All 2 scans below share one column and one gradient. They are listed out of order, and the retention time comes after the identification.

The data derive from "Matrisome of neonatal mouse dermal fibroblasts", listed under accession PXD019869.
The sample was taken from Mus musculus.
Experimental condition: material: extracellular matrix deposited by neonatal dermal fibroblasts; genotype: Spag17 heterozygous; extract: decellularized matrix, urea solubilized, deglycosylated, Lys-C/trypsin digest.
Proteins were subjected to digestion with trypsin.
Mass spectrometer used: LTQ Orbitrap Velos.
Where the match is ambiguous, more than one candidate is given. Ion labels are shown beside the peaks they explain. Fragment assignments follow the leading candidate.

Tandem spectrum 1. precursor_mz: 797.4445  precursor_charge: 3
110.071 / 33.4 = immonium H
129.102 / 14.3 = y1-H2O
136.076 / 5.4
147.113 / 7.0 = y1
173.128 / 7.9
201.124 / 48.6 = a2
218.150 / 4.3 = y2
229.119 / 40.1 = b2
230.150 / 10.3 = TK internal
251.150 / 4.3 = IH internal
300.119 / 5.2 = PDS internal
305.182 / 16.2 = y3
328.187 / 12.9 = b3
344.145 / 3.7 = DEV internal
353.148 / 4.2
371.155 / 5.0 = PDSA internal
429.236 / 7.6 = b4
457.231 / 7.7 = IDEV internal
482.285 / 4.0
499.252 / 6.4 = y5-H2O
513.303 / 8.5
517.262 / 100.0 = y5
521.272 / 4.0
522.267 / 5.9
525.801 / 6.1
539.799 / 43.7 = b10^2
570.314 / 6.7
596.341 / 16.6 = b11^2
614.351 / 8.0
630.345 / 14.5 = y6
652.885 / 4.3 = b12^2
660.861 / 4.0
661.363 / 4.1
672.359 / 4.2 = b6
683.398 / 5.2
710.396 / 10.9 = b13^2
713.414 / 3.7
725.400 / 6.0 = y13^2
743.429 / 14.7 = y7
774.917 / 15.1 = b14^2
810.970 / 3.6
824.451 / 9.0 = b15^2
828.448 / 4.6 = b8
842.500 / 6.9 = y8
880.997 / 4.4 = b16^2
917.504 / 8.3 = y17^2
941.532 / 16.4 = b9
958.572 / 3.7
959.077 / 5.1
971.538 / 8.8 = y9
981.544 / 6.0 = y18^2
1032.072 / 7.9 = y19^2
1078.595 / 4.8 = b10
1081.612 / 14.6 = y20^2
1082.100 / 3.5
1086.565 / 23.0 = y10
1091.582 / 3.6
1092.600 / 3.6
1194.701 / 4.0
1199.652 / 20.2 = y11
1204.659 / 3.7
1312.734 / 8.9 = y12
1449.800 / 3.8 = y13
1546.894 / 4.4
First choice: DIVTKN(+0.98)GVIHLIDEVLIPDSAK 0.99
Retention time: 100.1 min

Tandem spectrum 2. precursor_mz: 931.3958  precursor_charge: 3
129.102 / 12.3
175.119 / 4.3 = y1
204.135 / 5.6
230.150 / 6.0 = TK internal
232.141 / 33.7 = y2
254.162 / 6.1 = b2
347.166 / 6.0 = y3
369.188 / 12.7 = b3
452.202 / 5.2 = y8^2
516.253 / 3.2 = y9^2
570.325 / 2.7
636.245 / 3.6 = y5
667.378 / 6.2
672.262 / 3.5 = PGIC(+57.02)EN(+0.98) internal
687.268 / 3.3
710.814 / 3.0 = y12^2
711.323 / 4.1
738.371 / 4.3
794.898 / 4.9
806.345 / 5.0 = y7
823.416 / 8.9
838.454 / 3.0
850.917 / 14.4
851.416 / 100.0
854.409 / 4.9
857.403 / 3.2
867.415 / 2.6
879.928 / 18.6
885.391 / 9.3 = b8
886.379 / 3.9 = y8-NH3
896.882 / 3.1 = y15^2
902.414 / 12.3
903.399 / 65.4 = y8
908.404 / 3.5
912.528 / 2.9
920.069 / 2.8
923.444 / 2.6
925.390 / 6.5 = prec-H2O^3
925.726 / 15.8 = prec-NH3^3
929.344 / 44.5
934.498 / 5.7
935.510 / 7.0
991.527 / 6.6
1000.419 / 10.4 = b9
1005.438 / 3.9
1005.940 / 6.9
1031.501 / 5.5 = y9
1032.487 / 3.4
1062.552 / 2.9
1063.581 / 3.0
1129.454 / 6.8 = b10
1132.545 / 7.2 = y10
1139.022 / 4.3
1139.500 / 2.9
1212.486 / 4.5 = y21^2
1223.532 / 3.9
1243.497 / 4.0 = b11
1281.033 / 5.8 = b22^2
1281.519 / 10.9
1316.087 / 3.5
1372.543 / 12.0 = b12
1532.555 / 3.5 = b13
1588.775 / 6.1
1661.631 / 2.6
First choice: RPDGEGC(+57.02)IDENEC(+57.02)QTKPGIC(+57.02)EN(+0.98)GR 0.99
Retention time: 20.0 min